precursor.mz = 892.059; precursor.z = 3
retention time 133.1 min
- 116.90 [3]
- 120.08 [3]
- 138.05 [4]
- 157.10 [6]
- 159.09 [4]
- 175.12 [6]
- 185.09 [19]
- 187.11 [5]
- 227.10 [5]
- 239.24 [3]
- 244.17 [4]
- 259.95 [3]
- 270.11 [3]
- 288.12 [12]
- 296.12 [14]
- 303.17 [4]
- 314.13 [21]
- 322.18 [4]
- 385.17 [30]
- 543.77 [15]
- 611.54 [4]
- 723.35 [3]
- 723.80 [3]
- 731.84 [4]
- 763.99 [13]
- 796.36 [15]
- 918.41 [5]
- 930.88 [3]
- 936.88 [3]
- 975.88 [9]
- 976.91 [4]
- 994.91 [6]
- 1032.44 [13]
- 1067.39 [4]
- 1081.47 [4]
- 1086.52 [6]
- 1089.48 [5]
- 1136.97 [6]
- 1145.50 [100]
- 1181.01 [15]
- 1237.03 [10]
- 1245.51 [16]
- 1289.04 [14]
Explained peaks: 1145.50 y19²⁺, 385.17 b4, 314.13 b3, 185.09 b2, 1245.51 y21²⁺, 796.36 y13²⁺, 1181.01 y20²⁺, 543.77 y8²⁺, 296.12 b3-H2O, 1289.04 y22²⁺, 1032.44 y17²⁺, 288.12 internal SEA, 1237.03 y21-NH3²⁺, 175.12 y1, 1136.97 y19-NH3²⁺, 157.10 a2, 1086.52 y8, 918.41 y15²⁺, 227.10 internal PE, 159.09 imm W, 303.17 y2, 731.84 y12²⁺, 270.11 internal SEA-H2O, 120.08 imm F
Plausible peptides: {"PSEAPELDEDEGFGDWSQRPEQR": "secure, 99%"}
Mods: none | Elemental formula: C113H164N32O44 | Matched intensity: 80% | Bonds covered: 11 of 22 | Protein: Lymphocyte-specific protein 1 (LSP1, P33241) | Residues: 69-91 | Measured neutral mass: 2673.155 Da

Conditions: Sample organism: Homo sapiens. Recorded for this sample: material: colorectal tissue, microdissected cells (FFPE); clinical group: normal mucosa. Digestion protease: trypsin. For these spectra the fragmentation method was HCD.